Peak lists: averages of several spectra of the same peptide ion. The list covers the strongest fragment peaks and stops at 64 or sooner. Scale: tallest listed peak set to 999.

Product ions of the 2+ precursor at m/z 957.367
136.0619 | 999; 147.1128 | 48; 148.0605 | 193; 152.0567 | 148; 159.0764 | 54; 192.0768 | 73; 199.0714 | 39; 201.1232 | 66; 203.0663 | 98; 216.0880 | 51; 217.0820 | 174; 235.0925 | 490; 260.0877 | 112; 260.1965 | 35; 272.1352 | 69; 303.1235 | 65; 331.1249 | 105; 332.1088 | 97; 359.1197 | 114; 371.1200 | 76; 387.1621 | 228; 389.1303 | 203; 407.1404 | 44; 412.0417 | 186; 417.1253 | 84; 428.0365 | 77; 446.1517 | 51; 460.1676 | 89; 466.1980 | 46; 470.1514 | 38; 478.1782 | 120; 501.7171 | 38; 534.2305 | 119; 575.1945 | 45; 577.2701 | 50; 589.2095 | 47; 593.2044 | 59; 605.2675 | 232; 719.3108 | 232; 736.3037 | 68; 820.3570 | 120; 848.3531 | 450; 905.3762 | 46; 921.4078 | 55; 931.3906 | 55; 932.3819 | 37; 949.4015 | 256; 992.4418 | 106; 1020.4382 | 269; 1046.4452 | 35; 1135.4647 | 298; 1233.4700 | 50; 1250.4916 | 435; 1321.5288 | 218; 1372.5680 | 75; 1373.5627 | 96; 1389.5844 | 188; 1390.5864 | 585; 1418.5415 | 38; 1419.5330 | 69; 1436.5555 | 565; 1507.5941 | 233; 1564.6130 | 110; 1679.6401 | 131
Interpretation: RDDFANETADDADAGDSE - firm, 99%
Matched intensity: 67%
Explained peaks:
- 148.0605: y1
- 235.0925: y2
- 407.1404: y4
- 478.1782: y5
- 593.2044: y6
- 272.1352: b2
- 387.1621: b3
- 534.2305: b4
- 605.2675: b5
- 719.3108: b6
- 848.3531: b7
- 949.4015: b8
- 1020.4382: b9
- 1135.4647: b10
- 1250.4916: b11
- 1321.5288: b12
- 1436.5555: b13
- 1507.5941: b14
- 1564.6130: b15
- 1679.6401: b16
- 217.0820: y2-18
- 332.1088: y3-18
- 389.1303: y4-18
- 460.1676: y5-18
- 575.1945: y6-18
- 931.3906: b8-18
- 932.3819: b8-17
- 501.7171: b9-18^2
- 1233.4700: b11-17
- 1418.5415: b13-18
- 1419.5330: b13-17
- 577.2701: a5
- 820.3570: a7
- 921.4078: a8
- 992.4418: a9
- 203.0663: DS internal
- 260.0877: GDS internal
- 331.1249: AGDS internal
- 359.1197: DAGD internal
- 417.1253: DDAD internal

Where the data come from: Derived from Escherichia coli. Tandem mass spectra were obtained by HCD.